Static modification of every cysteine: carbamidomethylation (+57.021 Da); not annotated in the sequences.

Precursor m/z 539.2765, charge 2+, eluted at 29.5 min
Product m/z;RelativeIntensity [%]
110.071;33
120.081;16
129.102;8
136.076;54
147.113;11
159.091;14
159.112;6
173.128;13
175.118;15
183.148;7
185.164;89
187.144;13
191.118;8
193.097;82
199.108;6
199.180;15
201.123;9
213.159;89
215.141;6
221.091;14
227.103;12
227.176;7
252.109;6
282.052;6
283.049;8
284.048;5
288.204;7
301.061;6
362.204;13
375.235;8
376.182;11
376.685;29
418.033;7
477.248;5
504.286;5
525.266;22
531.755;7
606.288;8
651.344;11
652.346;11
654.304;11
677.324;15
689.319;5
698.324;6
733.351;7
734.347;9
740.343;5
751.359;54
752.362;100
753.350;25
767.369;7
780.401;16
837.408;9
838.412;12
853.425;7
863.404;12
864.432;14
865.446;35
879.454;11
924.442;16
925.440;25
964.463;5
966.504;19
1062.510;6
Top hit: LTWAECAVK
P(correct): 0.90
Modified residues: only the fixed ones | Theoretical neutral mass: 1076.5325 Da | Precursor error: +5.5 ppm | Intensity explained: 9%
Labelled peaks:
147.113: y1
477.248: y4
606.288: y5
677.324: y6
863.404: y7
964.463: y8
215.141: b2
129.102: y1-H2O
187.144: a2
159.091: imm W
Probably mixed in: GYAFNHSADFETVR (3+, m/z 538.58): y1 175.118, b2 221.091, y3 375.235, y5 651.344, y7 837.408, y8 924.442

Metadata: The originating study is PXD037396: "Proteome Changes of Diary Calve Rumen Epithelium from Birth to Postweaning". Species of origin: Bos taurus. Digestion: trypsin. The spectra come from Q Exactive HF, and fragmentation was by HCD.